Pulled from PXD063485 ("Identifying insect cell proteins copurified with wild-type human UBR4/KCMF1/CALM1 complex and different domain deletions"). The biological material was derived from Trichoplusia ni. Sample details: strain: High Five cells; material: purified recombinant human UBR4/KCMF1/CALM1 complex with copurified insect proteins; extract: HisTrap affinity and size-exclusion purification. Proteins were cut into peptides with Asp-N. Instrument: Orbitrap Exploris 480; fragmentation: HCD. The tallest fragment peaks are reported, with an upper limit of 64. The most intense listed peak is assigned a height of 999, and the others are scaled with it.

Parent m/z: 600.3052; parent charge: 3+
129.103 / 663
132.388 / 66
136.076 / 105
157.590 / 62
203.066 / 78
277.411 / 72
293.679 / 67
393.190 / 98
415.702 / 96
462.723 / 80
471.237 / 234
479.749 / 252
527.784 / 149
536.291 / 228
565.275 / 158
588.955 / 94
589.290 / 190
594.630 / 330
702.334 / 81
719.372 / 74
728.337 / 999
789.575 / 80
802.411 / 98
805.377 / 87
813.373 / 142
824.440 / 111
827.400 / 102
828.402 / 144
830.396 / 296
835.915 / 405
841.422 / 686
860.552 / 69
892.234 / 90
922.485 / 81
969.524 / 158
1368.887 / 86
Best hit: KGMRDNQKIYFRGEG
Match confidence: 90%
Calculated mass: 1797.8944 Da
Precursor error: -0.4 ppm
Intensity explained: 63%
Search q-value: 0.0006
Specificity: one end was not made by the enzyme
Labelled peaks: imm(Y) 136.076 | b7²⁺ 415.702 | b8-NH3²⁺ 471.237 | b8²⁺ 479.749 | b9²⁺ 536.291 | y5 565.275 | precursor-NH3³⁺ 594.630 | b6 702.334 | y6 728.337 | b7-NH3 813.373 | y14-NH3²⁺ 827.400 | b7 830.396 | y14²⁺ 835.915 | y7 841.422 | y8 969.524